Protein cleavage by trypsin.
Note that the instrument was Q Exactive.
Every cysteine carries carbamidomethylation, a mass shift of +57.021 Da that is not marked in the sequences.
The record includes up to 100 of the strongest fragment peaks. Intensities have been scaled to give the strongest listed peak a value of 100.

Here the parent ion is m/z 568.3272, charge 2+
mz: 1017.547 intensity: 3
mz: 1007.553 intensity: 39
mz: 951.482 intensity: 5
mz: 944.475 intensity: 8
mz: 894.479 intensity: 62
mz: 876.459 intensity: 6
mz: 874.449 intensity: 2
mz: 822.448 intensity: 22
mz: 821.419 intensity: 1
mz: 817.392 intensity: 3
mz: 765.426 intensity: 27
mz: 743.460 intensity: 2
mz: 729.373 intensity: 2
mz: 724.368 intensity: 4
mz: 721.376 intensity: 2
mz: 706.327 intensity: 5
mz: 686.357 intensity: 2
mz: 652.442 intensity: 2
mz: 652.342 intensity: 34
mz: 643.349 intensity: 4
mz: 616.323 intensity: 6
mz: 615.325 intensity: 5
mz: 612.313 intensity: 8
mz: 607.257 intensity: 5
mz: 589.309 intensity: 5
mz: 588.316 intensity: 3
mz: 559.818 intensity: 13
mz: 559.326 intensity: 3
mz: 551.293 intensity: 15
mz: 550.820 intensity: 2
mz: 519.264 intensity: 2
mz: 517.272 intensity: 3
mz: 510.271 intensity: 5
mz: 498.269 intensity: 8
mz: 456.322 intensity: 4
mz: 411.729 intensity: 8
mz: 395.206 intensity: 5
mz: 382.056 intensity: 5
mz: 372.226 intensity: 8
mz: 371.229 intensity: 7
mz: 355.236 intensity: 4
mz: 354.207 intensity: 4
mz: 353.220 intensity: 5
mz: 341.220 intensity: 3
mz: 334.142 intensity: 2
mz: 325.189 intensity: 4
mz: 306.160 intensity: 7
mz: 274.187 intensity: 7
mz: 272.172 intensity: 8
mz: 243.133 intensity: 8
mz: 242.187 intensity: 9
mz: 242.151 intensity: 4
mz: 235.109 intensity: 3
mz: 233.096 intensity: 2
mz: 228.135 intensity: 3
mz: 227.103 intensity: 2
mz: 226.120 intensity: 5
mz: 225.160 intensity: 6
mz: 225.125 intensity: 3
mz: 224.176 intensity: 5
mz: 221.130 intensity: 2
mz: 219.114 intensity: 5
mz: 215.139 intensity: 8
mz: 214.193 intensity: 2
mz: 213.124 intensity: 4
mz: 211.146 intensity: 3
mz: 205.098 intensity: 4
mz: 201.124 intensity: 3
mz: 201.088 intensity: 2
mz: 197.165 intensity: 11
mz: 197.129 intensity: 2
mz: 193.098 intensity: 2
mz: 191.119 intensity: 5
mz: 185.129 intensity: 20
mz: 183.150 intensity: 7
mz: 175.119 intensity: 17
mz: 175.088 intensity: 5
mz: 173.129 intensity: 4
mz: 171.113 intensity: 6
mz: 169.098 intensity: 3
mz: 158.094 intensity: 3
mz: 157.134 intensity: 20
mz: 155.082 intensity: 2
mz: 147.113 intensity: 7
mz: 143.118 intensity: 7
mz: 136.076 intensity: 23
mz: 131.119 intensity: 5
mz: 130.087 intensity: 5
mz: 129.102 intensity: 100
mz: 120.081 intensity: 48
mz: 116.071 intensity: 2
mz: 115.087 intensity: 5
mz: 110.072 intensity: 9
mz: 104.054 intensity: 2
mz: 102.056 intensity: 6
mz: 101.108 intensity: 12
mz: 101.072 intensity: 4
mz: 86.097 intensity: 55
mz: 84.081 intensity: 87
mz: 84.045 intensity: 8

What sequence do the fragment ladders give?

Neutral precursor mass: 1134.640 Da, from m/z 568.3272 at charge 2+.

Series: y; read from: C-terminus; start: water plus a proton (19.018):
y1 175.119: +156.101 = R
y3 395.206: +220.087 = a gap (could be G + Y, in either order)
y ion 551.293: +156.087 = a gap (could be R, or G + V, in either order)
y ion 652.342: +101.049 = T
y ion 765.426: +113.084 = L/I
y ion 1007.553: +242.127 = a gap (could be E + L/I, or K + N, in either order)
End of the y ladder to MH+: 128.09 = K

b-ion series, N-terminus onward, starting at 1.007 (a proton):
b2 242.187: +241.180 = a gap (could be K + L/I, in either order)
b3 371.229: +129.042 = E

Given the precursor mass, the b ion at 242.187 and the y ion at 1007.553 break bonds that are 113.09 apart: L/I

From these steps alone: KLELT{156.087}{220.087}R. Mass does not tell L from I, so L stands for either.

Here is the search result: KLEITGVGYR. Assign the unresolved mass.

156.087 Da is GV, whose residues add up to 156.090.
220.087 Da is GY, whose residues add up to 220.085.
Calculated mass 1134.640 Da; observed 1134.640 Da.

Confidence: 99%
Ions assigned: 175.119 -> y1+; 395.206 -> y3+; 551.293 -> y5+; 652.342 -> y6+; 765.426 -> y7+; 1007.553 -> y9+; 242.187 -> b2+; 371.229 -> b3+; 158.094 -> y1-NH3+; 876.459 -> y8-H2O+; 224.176 -> b2-H2O+; 225.160 -> b2-NH3+; 353.220 -> b3-H2O+; 354.207 -> b3-NH3+; 101.108 -> a1+; 214.193 -> a2+; 559.326 -> prec-H2O++; 559.818 -> prec-NH3++; 84.045 -> immonium E-H2O; 84.081 -> immonium K-NH3; 86.097 -> immonium L/I; 102.056 -> immonium E; 136.076 -> immonium Y